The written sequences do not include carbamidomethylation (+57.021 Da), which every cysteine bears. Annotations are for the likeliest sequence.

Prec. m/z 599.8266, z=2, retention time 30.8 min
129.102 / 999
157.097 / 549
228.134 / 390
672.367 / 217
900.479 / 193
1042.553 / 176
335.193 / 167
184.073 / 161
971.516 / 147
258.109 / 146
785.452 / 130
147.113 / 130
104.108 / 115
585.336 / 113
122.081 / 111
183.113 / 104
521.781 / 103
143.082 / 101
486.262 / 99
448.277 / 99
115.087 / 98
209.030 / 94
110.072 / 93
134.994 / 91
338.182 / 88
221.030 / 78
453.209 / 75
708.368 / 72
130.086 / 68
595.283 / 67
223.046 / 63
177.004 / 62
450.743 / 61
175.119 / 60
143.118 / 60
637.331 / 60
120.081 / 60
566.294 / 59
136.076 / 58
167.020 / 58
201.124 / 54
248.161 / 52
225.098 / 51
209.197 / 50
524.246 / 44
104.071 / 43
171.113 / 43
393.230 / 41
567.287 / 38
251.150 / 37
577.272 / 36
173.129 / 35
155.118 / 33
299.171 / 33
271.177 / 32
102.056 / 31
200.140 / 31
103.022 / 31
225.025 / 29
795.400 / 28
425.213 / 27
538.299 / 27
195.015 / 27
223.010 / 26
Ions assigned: 129.102 (a2); 157.097 (b2); 228.134 (b3); 672.367 (y6); 900.479 (y8); 1042.553 (y10); 335.193 (y3); 971.516 (y9); 258.109 (int(AAD)); 785.452 (y7); 147.113 (y1); 585.336 (y5); 183.113 (int(LS-H2O)); 521.781 (y10^2); 143.082 (int(AA)); 486.262 (y9^2); 448.277 (y4); 115.087 (int(AA-CO)); 110.072 (imm(H)); 338.182 (int(LSH)); 453.209 (int(DLSH)); 130.086 (y1-NH3); 450.743 (y8^2); 143.118 (int(VA-CO)); 201.124 (int(LS)); 248.161 (y2); 225.098 (int(SH)); 171.113 (int(VA)); 393.230 (y7^2); 251.150 (int(HI)); 173.129 (int(LS-CO)); 299.171 (b4); 271.177 (a4); 200.140 (a3); 425.213 (int(SHIS))
Best match: GVAADLSHISTK (0.99)
PTMs: none
Monoisotopic mass: 1197.6354 Da
Precursor mass error: +2.7 ppm
Share of listed intensity explained: 74%
Cleavages seen: 10 of 11
Observed mass: 1197.639 Da
Order taken from the database: G1-V2

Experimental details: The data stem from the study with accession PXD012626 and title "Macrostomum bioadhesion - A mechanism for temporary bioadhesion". Source organism: Macrostomum lignano. Sample conditions: strain: DV1. The sample was digested using trypsin. The measurements used Q Exactive as the mass spectrometer and HCD for fragmentation.